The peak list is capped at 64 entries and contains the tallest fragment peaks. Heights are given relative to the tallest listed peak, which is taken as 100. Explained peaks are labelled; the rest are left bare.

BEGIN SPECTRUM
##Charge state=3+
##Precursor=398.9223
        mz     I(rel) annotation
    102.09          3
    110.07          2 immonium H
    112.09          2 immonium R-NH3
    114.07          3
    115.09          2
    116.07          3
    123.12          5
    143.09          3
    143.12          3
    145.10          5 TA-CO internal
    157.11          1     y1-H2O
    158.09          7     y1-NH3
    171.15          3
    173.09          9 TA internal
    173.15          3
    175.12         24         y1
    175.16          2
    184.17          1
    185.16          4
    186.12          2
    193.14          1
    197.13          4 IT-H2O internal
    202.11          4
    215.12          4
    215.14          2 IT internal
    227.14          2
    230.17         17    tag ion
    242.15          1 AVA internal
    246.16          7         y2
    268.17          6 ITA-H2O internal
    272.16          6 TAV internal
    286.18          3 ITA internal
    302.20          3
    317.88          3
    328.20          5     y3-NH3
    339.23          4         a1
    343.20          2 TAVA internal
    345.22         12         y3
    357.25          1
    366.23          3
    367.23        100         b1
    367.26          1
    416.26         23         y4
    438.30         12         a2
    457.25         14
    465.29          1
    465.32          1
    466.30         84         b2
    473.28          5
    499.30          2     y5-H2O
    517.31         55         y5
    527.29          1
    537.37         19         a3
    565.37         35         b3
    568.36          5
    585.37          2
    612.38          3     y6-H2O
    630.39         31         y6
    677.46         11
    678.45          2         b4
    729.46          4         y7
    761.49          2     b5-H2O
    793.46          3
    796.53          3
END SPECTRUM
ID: (+229.16)-HVVITAVAR
Estimated confidence: near certain
PTMs: a TMT 6/10/11-plex tag on the N-terminus | Matched intensity: 82% | Backbone bonds with an ion: 8 of 8 | Source protein: Lipoyl synthase (lipA, P65285) | Neutral mass: 1193.745 Da | Order not fixed by the main ion series: none

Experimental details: Source organism: Staphylococcus aureus. Recorded for this sample: tmt mix: ticagrelor doses and temperatures (2D thermal proteome profiling). Digestion: trypsin. The data come from Q Exactive.